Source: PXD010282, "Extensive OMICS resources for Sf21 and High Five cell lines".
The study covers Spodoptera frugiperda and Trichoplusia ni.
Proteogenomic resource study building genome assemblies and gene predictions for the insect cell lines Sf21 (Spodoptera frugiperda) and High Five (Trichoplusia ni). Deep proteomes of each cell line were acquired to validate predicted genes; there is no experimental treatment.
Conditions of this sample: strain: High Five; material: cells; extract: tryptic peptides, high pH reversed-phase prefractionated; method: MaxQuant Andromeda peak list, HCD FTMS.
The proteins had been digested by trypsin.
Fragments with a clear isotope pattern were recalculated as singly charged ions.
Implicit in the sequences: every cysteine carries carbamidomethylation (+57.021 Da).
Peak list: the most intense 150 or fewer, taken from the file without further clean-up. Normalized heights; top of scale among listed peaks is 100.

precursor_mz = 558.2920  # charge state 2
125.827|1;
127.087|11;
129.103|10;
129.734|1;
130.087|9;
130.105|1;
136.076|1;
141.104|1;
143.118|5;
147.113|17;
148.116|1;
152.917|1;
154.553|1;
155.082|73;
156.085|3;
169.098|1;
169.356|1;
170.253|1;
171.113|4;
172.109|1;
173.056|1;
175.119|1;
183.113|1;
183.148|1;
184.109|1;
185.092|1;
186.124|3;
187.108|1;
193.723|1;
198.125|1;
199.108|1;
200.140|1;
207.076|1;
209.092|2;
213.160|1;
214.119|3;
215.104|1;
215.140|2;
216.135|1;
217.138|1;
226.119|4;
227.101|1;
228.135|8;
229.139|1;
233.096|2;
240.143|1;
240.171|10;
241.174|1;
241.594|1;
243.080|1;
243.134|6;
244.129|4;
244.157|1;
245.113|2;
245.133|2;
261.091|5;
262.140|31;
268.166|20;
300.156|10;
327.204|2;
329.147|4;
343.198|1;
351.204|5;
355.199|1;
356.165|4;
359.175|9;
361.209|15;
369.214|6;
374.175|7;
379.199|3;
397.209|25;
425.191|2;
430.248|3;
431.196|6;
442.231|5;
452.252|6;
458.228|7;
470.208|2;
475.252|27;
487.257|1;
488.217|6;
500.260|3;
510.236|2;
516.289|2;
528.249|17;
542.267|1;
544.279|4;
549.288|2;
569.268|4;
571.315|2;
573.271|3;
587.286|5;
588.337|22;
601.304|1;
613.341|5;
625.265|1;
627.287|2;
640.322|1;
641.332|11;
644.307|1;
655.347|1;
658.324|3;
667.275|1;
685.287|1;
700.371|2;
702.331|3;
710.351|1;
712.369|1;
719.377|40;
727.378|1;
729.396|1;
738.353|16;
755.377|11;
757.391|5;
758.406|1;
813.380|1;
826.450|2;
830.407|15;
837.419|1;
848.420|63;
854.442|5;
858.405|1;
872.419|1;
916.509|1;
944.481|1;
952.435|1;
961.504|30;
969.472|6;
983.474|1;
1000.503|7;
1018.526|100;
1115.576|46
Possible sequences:
1. PGIEMLNVDK: 0.99
Modified residues: none
Chemical formula: C48H82N12O16S
Theoretical neutral mass: 1114.5692 Da
Precursor error: +0.2 ppm
Cleavages seen: 9 of 9
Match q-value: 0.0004
From protein: 60S ribosomal protein L4 (LOC113508986, A0A7E5X5U8)
Residues: 228-237
Protein's organism: Trichoplusia ni
Neutral mass: 1114.569 Da
Order not shown by the fragments: none
Peak labels:
* 1018.526 = y9+
* 155.082 = b2+
* 848.420 = y7+
* 1115.576 = precursor+
* 719.377 = y6+
* 262.140 = y2+
* 961.504 = y8+
* 475.252 = y4+
* 397.209 = b4+
* 588.337 = y5+
* 268.166 = b3+
* 528.249 = b5+
* 147.113 = y1+
* 738.353 = b7-NH3+
* 361.209 = y3+
* 830.407 = y7-H2O+
* 755.377 = b7+
* 641.332 = b6+
* 127.087 = a2+
* 240.171 = a3+
* 300.156 = GIE internal
* 129.103 = y1-H2O+
* 130.087 = y1-NH3+
* 359.175 = MLN internal
* 228.135 = LN internal
* 374.175 = IEM internal
* 458.228 = y4-NH3+
* 488.217 = EMLN internal
* 243.134 = IE internal
* 369.214 = a4+
* 431.196 = GIEM internal
* 969.472 = b9+
* 261.091 = EM internal
* 613.341 = a6+
* 143.118 = GI-CO internal
* 442.231 = LNVD internal
* 854.442 = b8+
* 244.129 = y2-H2O+
* 171.113 = GI internal
* 329.147 = NVD internal
* 356.165 = IEM-H2O internal
* 214.119 = NV internal
* 379.199 = b4-H2O+
* 156.085 = b2+ M+1
* 186.124 = NV-CO internal
* 215.140 = IE-CO internal
* 571.315 = y5-NH3+
* 245.133 = ML internal
* 327.204 = LNV internal
* 233.096 = EM-CO internal
* 510.236 = b5-H2O+
* 549.288 = precursor-H2O++
* 245.113 = y2-NH3+
* 826.450 = a8+
* 217.138 = ML-CO internal
* 487.257 = IEML internal
* 727.378 = a7+
* 343.198 = y3-H2O+
* 187.108 = VD-CO internal
* 837.419 = b8-NH3+
* 229.139 = LN internal M+1
* 215.104 = VD internal
* 130.105 = y1-H2O+ M+1
* 243.080 = EM-H2O internal
* 148.116 = y1+ M+1
* 944.481 = y8-NH3+
* 200.140 = LN-CO internal
* 241.174 = a3+ M+1